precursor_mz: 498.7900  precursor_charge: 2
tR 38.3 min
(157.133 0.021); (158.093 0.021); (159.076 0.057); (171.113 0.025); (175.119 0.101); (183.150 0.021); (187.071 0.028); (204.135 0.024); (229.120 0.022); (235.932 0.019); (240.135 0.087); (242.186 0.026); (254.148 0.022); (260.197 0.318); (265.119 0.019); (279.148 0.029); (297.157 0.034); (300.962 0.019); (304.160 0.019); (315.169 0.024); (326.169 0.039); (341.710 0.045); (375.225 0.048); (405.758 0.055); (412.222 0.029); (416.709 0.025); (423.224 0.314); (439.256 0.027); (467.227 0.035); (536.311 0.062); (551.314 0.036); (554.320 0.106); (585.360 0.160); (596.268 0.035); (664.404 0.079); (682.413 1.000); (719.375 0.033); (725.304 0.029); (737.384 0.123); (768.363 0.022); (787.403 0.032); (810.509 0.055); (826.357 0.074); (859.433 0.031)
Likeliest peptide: GEKPPIDLK, probability 0.99
Chemical formula: C45H77N11O14
Calculated mass: 995.5651 Da
Order taken from the database: G1-E2, P5-I6, L8-K9
Assigned peaks: a2 at 159.076 | b2 at 187.071 | int(ID) at 229.120 | y2-H2O at 242.186 | y2 at 260.197 | b3-H2O at 297.157 | b3 at 315.169 | int(PID) at 326.169 | y6^2+ at 341.710 | y3 at 375.225 | y7^2+ at 405.758 | b4 at 412.222 | int(PPID) at 423.224 | int(PIDL) at 439.256 | int(PPIDL) at 536.311 | y5 at 585.360 | y6-H2O at 664.404 | y6 at 682.413 | b7-H2O at 719.375 | b7 at 737.384 | y7 at 810.509

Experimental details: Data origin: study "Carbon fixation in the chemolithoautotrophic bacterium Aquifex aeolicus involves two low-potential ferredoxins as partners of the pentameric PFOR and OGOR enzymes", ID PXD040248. Biological source: Aquifex aeolicus. The sample: strain: VF5; material: cells; medium: SME mineral medium with thiosulfate under H2/CO2; time: late exponential phase; extract: total protein extract (5% SDS), S-Trap digestion. The peptides come from proteins digested with trypsin. The measurements used Q Exactive as the mass spectrometer and HCD for fragmentation.